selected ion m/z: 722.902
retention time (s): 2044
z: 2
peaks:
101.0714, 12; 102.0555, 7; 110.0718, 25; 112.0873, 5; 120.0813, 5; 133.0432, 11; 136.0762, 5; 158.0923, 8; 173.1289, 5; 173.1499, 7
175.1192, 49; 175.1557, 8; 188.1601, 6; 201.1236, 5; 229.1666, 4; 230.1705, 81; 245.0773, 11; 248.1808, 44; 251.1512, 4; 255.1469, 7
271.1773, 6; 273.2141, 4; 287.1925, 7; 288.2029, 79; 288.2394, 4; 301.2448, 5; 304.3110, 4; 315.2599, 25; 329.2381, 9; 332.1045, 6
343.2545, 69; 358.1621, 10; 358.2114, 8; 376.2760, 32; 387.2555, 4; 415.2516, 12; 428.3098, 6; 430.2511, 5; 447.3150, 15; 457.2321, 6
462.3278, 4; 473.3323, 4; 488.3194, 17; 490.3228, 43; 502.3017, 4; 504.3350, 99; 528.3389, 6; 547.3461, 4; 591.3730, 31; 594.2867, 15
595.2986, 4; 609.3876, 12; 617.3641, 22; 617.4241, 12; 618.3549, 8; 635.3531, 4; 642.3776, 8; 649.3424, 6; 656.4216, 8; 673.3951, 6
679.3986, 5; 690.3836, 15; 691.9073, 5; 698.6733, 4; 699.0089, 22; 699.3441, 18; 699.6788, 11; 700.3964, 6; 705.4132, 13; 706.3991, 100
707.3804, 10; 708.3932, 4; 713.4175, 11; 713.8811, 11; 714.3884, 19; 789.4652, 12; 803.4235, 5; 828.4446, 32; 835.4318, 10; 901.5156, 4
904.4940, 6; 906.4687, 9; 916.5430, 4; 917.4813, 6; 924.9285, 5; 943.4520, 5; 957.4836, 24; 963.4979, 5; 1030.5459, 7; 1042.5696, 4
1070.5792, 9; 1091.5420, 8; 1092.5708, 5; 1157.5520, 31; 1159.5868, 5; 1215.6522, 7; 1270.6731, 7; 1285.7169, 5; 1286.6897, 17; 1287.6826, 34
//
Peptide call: [TMT6plex]-GQLNADEISLR, very high
Elemental formula: C58[13C]4H106N17[15N]O21
Calculated mass: 1443.7884 Da
Matched intensity: 32%
Backbone bonds with an ion: 10 of 10
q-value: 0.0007
Measured neutral mass: 1443.789 Da
Residues the ladder does not order: none
Ions assigned: 101.0714 = immonium Q | 102.0555 = immonium E | 112.0873 = immonium R-NH3 | 158.0923 = y1-NH3 | 175.1192 = y1 | 230.1705 = whole tag | 271.1773 = y2-NH3 | 287.1925 = b1 | 288.2029 = y2 | 358.1621 = int DEI | 358.2114 = y3-NH3 | 387.2555 = a2 | 415.2516 = b2 | 488.3194 = y4 | 528.3389 = b3 | 617.3641 = y5 | 642.3776 = b4 | 713.4175 = b5 | 714.3884 = parent-NH3++ | 803.4235 = y7 | 828.4446 = b6 | 917.4813 = y8 | 957.4836 = b7 | 1030.5459 = y9 | 1042.5696 = a8 | 1070.5792 = b8 | 1270.6731 = b10

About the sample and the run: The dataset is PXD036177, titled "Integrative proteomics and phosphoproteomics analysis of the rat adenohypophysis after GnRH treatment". Taxonomy: Rattus norvegicus. The sample: material: adenohypophysis; multiplexed conditions: negative control and GnRH (gonadorelin) treated. Protein cleavage by trypsin. Acquired on Q Exactive HF with HCD.